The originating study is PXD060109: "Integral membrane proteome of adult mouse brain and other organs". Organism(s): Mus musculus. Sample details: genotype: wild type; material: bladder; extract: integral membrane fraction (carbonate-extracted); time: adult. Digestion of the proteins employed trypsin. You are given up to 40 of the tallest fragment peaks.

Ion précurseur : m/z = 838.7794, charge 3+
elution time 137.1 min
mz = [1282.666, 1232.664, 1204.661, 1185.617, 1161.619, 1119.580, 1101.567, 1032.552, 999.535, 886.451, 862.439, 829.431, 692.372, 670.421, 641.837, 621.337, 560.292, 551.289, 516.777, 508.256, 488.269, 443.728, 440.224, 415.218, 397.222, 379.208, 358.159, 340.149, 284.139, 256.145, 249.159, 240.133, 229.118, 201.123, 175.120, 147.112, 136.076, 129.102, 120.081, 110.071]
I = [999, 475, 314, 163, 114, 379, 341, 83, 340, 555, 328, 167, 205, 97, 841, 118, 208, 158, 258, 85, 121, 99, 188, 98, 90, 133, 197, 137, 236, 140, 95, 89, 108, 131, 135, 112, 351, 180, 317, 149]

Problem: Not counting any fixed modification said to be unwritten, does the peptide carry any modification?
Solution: Modifications to report: none.

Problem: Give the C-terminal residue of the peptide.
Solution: The residue is arginine (R).

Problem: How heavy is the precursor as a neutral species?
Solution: A neutral mass of 2513.316 Da follows from (m/z − 1.00728) × 3.

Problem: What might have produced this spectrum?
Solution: RPGEPPLDLGSIPWLGHALEFGR, 0.99

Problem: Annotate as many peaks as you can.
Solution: immonium H = 110.071, immonium F = 120.081, y1+ = 175.120, int. SI = 201.123, int. LD = 229.118, int. PW-CO = 256.145, int. PW = 284.139, y3+ = 379.208, int. IPW = 397.222, y7++ = 415.218, b4+ = 440.224, y8++ = 443.728, b9++ = 488.269, y4+ = 508.256, b10++ = 516.777, b11-H2O++ = 551.289, b11++ = 560.292, y5+ = 621.337, y11++ = 641.837, y6+ = 692.372, y7+ = 829.431, b8+ = 862.439, y8+ = 886.451, y9+ = 999.535, b10+ = 1032.552, b11-H2O+ = 1101.567, b11+ = 1119.580, y10+ = 1185.617, a12+ = 1204.661, b12+ = 1232.664, y11+ = 1282.666

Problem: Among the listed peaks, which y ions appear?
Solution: y1, y3, y4, y5, y6, y7, y8, y9, y10 and y11.

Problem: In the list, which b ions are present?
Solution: b4, b8, b9, b10, b11 and b12.